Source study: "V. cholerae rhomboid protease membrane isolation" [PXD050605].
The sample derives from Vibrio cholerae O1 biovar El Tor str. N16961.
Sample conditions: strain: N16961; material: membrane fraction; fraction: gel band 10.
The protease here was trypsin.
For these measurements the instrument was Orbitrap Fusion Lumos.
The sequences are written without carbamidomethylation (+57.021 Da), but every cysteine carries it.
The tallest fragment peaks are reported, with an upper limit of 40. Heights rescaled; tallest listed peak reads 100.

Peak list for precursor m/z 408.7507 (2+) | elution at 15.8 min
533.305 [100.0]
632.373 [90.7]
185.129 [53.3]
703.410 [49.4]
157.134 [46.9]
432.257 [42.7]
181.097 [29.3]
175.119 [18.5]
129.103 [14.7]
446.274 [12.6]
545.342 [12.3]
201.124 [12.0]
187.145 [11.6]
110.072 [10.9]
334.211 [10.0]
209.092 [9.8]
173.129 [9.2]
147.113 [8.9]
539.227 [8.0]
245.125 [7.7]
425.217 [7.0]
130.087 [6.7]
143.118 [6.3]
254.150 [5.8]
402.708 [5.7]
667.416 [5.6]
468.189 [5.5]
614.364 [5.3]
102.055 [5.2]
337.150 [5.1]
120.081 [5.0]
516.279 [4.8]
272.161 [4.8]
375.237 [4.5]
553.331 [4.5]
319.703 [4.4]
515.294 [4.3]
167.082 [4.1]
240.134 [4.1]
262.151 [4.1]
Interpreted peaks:
mz,ion
533.305,y5
632.373,y6
185.129,b2
703.410,y7
157.134,a2
432.257,y4
175.119,y1
201.124,internal-VT
173.129,internal-VT-CO
245.125,y2-NH3
254.150,internal-AVT-H2O
614.364,y6-H2O
516.279,y5-NH3
272.161,internal-AVT
375.237,y3
515.294,y5-H2O
262.151,y2
Interpretation: LAVTGLSR, probability 99%
Chemical formula: C35H65N11O11; Mass error: +0.4 ppm; Share of listed intensity explained: 70%; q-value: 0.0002; From protein: YcjX family protein (VC_1306, Q9KSF0); Species: Vibrio cholerae; Measured neutral mass: 815.487 Da; Residues whose order the peaks leave open: none